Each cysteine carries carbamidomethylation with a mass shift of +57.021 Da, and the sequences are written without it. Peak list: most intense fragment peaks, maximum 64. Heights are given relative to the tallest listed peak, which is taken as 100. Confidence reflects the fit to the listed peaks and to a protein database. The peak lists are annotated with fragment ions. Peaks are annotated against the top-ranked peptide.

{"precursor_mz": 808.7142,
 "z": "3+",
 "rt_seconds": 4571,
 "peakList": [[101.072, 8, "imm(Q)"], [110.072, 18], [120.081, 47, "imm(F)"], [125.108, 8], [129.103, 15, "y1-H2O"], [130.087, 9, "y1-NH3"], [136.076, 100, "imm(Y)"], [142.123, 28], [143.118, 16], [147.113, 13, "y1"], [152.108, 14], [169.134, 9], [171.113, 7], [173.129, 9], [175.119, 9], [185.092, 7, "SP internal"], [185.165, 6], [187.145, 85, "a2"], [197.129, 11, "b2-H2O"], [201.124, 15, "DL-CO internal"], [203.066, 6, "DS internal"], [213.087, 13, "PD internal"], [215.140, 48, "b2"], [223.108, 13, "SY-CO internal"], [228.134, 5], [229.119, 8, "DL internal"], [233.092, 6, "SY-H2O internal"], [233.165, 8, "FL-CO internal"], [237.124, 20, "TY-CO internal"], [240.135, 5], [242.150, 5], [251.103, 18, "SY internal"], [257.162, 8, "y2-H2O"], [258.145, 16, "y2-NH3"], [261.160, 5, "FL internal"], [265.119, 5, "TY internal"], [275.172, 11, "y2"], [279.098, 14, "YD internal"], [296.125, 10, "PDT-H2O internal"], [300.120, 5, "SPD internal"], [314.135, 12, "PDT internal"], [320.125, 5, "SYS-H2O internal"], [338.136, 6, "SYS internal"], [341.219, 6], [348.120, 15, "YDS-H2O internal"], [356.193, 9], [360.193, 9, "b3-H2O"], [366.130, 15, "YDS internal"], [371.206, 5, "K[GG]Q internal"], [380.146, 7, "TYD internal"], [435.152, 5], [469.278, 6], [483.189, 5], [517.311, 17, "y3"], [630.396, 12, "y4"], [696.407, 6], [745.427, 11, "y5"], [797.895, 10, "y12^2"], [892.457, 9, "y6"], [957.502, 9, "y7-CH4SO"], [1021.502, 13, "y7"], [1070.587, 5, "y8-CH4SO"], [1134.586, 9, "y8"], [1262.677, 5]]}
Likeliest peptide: LTYDSYSPDTFLEM[Oxidation]DLK[GG]QK
Confidence in the match: firm
Bonds covered: 10 of 18; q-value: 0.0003; Protein: Alpha-mannosidase 2 (MAN2A1, Q16706); Organism: Homo sapiens; Neutral mass: 2423.121 Da

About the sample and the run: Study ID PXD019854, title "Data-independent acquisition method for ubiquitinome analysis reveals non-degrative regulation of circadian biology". The biological material was derived from Homo sapiens. The sample: strain: U2OS; material: cells; treatment: MG132 (proteasome inhibitor); dose: 10 µM; time: 4 h; medium: DMEM with 10% fetal bovine serum; extract: diGly (K-ε-GG) antibody enrichment; fraction: pool P2. Enzymatic digestion was performed using trypsin. Acquisition details: instrument Q Exactive, fragmentation HCD.